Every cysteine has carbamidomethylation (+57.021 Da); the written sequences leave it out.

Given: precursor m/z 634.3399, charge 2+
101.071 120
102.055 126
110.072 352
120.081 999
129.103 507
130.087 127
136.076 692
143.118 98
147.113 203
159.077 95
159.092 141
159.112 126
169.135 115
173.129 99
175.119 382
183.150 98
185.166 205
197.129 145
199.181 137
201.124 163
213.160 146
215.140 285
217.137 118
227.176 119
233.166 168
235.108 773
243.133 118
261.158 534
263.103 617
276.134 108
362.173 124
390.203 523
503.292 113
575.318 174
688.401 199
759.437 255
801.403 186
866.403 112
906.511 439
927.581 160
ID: DFVFALNTVGGK, 0.99
Mods: none | Elemental formula: C59H90N14O17 | Calculated monoisotopic mass: 1266.6608 Da | Precursor mass error: +3.5 ppm | Bonds covered: 7 of 11 | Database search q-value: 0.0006 | Source protein: Putative serine/threonine-protein kinase A (NRKA, Q08942) | Taxon: Trypanosoma brucei | Order not shown by the fragments: D1-F2, N7-V9
Peak annotations: 120.08 [imm. F], 129.10 [y1-H2O], 130.09 [y1-NH3], 147.11 [y1], 173.13 [TV-CO internal], 201.12 [TV internal], 235.11 [a2], 261.16 [y3], 263.10 [b2], 362.17 [b3], 503.29 [y10 2+], 575.32 [y6], 688.40 [y7], 759.44 [y8], 906.51 [y9]

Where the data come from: Organism: Trypanosoma brucei. Sample details: material: cells; time: bloodstream form. Proteins were subjected to digestion with trypsin. The data come from Q Exactive. Where isotope peaks gave a fragment's charge, it was converted to its singly charged m/z.